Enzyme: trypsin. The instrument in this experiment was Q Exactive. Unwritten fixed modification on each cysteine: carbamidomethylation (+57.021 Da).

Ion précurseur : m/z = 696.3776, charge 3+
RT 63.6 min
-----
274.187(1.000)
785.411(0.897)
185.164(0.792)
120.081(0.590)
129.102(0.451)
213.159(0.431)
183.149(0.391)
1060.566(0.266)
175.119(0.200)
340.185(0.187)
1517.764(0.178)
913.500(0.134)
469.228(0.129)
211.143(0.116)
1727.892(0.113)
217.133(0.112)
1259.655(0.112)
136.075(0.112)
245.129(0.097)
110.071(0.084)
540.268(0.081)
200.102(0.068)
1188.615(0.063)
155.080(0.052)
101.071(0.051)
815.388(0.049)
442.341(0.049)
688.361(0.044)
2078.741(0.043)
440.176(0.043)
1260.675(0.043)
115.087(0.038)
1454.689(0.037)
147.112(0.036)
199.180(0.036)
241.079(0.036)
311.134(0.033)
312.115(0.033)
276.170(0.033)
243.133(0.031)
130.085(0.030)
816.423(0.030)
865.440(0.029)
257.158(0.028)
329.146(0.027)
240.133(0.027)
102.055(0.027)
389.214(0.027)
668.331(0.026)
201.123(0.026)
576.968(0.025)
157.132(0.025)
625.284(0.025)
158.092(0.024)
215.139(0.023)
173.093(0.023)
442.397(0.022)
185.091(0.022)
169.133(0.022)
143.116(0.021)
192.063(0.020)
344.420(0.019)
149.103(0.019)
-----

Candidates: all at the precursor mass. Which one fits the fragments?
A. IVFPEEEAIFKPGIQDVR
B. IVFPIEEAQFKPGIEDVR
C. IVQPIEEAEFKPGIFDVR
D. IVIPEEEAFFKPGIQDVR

B, peptide IVFPIEEAQFKPGIEDVR.

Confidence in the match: secure
Peak identities: 274.187 y2 | 785.411 y7 | 185.164 a2 | 120.081 imm(F) | 213.159 b2 | 183.149 PI-CO internal | 1060.566 y9 | 175.119 y1 | 340.185 PIE internal | 1517.764 y13 | 913.500 y8 | 469.228 PIEE internal | 211.143 PI internal | 1727.892 y15 | 217.133 FP-CO internal | 1259.655 y11 | 245.129 FP internal | 540.268 PIEEA internal | 200.102 AQ internal | 155.080 PG internal | 101.071 imm(Q) | 688.361 y6 | 311.134 EAQ-H2O internal | 276.170 FK internal | 243.133 IE internal | 257.158 y2-NH3 | 329.146 EAQ internal | 102.055 imm(E) | 389.214 y3 | 158.092 y1-NH3 | 215.139 IE-CO internal